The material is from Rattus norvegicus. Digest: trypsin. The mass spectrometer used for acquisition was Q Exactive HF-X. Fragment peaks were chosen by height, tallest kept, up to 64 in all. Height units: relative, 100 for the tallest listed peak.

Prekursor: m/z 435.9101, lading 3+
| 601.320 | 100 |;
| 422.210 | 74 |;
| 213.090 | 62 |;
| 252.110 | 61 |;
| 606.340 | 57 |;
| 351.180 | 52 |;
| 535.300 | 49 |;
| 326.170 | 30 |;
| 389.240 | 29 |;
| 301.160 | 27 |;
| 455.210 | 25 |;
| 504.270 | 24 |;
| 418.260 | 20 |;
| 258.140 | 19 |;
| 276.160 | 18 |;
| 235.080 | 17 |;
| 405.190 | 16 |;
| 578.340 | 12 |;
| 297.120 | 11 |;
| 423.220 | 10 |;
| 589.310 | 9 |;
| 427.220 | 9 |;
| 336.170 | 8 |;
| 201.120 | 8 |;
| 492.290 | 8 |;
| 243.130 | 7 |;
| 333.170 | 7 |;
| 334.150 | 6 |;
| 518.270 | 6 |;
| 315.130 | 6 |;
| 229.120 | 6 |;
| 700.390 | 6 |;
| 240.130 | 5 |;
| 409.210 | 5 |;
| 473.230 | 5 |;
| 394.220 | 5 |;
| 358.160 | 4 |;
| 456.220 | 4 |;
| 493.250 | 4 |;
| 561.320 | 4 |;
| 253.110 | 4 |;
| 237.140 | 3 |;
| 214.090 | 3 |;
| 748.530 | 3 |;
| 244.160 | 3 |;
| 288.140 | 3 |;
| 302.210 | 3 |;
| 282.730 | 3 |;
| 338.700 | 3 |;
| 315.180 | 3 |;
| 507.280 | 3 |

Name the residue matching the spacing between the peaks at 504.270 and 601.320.
The residue mass of proline (P) is 97.053, which matches the gap of 97.050.

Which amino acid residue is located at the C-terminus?
K = lysine.

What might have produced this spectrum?
NHVAIAVPDLEK
Certainty: 99%

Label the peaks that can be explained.
213.090 is PD internal | 229.120 is DL internal | 235.080 is b2-NH3 | 252.110 is b2 | 258.140 is y2-H2O | 276.160 is y2 | 301.160 is y5^2 | 326.170 is PDL internal | 333.170 is b3-H2O | 334.150 is b3-NH3 | 351.180 is b3 | 358.160 is DLE internal | 389.240 is y3 | 394.220 is a4 | 405.190 is b4-NH3 | 422.210 is b4 | 504.270 is y4 | 507.280 is b10-NH3^2 | 518.270 is b5-NH3 | 535.300 is b5 | 578.340 is a6 | 589.310 is b6-NH3 | 601.320 is y5 | 606.340 is b6 | 700.390 is y6

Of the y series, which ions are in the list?
y2, y3, y4, y5 and y6.

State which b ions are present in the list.
b2, b3, b4, b5 and b6.

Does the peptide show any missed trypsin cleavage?
The peptide contains none.

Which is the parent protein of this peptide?
Methylmalonyl CoA epimerase (Mcee, A0A8I6AMQ5), residues 111 to 122.